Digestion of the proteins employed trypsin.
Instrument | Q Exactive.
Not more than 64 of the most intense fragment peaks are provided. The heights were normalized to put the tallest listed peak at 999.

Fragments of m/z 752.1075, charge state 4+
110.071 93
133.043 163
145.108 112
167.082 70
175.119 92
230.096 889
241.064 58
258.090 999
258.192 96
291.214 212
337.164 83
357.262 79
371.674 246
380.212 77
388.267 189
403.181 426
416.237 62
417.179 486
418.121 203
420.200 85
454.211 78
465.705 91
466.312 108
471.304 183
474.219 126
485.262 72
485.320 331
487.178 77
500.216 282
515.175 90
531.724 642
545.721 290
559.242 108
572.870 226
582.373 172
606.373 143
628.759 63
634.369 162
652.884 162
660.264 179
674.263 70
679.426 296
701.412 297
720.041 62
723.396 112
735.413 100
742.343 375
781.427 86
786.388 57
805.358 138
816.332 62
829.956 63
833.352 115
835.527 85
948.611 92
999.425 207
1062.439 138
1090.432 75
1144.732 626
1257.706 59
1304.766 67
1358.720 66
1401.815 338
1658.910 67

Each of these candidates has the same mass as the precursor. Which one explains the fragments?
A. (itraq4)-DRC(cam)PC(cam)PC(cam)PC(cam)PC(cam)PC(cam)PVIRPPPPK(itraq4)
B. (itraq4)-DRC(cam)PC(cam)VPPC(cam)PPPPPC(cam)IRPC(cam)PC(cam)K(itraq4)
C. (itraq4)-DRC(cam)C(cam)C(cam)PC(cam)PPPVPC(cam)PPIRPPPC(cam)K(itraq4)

(itraq4)-DRC(cam)PC(cam)PC(cam)PC(cam)PC(cam)PC(cam)PVIRPPPPK(itraq4), choice A.

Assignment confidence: 99%
Assigned peaks: 133.043 C(cam) immonium | 145.108 tag ion | 291.214 y1 | 337.164 b4++ | 388.267 y2 | 416.237 b2 | 417.179 b5++ | 418.121 internal-C(cam)PC(cam) | 454.211 internal-PC(cam)PV | 465.705 b6++ | 466.312 internal-PVIR | 485.320 y3 | 515.175 internal-C(cam)PC(cam)P | 545.721 b7++ | 559.242 b3-NH3 | 572.870 y9++ | 582.373 y4 | 652.884 y10++ | 674.263 b9++ | 679.426 y5 | 701.412 y11++ | 723.396 internal-PC(cam)PVIR | 781.427 y12++ | 805.358 a5 | 816.332 b5-NH3 | 829.956 y13++ | 833.352 b5 | 835.527 y6 | 948.611 y7 | 1062.439 a7 | 1090.432 b7 | 1144.732 y9 | 1304.766 y10 | 1401.815 y11 | 1658.910 y13